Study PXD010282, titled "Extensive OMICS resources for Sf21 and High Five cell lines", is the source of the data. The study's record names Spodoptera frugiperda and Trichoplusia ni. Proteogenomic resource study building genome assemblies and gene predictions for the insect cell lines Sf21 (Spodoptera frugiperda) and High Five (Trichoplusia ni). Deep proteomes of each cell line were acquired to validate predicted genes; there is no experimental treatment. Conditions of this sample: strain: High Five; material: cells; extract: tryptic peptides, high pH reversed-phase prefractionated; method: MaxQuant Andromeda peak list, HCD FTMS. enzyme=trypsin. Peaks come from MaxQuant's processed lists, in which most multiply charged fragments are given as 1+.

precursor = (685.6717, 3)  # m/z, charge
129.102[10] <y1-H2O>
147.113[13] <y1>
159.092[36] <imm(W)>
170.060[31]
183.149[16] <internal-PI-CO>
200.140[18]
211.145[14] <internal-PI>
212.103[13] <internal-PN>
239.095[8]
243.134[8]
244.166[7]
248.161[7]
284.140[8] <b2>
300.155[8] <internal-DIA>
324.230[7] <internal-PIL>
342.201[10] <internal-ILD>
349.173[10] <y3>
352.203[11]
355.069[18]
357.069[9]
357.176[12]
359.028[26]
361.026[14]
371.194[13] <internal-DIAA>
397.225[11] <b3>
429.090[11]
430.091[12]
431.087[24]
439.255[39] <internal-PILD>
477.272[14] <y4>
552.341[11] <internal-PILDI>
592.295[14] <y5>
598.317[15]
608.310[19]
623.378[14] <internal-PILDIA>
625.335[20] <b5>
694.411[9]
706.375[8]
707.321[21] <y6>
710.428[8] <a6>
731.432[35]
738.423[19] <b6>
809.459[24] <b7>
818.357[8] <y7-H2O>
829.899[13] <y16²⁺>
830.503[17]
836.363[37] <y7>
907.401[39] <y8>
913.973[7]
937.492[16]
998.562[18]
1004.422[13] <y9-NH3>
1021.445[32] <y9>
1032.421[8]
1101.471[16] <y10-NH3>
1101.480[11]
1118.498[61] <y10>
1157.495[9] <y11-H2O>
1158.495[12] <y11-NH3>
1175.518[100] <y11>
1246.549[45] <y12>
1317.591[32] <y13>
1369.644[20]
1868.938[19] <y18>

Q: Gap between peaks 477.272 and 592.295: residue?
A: The gap is 115.023, which matches aspartate (D), residue mass 115.027.

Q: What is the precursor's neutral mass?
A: The m/z less the proton mass (1.00728), all multiplied by 3, is 2053.993 Da.

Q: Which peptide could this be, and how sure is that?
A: WPILDIAAGPNAEDDKSDK
Estimated confidence: 0.99
Runners-up: -

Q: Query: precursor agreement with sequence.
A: Using the theoretical m/z of 685.6725, one obtains an error of -1.2 ppm.